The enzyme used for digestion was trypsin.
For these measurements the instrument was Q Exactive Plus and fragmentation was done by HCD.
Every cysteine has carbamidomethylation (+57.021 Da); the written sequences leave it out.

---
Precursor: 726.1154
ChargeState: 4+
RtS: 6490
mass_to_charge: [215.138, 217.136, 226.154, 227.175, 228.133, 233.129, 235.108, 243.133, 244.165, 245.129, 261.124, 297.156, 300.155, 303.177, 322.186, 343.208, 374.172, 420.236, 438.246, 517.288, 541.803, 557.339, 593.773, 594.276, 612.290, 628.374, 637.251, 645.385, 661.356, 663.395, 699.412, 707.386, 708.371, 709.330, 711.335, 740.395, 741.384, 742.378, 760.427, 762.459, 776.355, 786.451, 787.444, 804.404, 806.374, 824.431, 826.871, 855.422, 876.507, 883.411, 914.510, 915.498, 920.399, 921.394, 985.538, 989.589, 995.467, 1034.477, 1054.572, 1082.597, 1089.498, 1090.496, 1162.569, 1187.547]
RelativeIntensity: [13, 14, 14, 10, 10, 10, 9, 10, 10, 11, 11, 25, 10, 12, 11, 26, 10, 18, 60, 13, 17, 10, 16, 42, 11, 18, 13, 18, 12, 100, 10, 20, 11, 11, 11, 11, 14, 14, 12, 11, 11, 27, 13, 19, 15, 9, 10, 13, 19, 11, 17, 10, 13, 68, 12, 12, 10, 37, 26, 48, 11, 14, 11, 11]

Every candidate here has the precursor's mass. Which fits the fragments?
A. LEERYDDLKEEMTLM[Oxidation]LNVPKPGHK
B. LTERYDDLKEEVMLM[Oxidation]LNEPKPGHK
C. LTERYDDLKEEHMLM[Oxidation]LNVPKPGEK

A: LEERYDDLKEEMTLM[Oxidation]LNVPKPGHK.

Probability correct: 99%
Annotation: a2 (215.138); b2 (243.133); y4-H2O (420.236); y4 (438.246); int PKPGH (517.288); y6 (663.395); y7 (762.459); b12++ (776.355); b6 (806.374); b13++ (826.871); y8 (876.507); b14++ (883.411); b7 (921.394); y9 (989.589); b8 (1034.477); b9 (1162.569)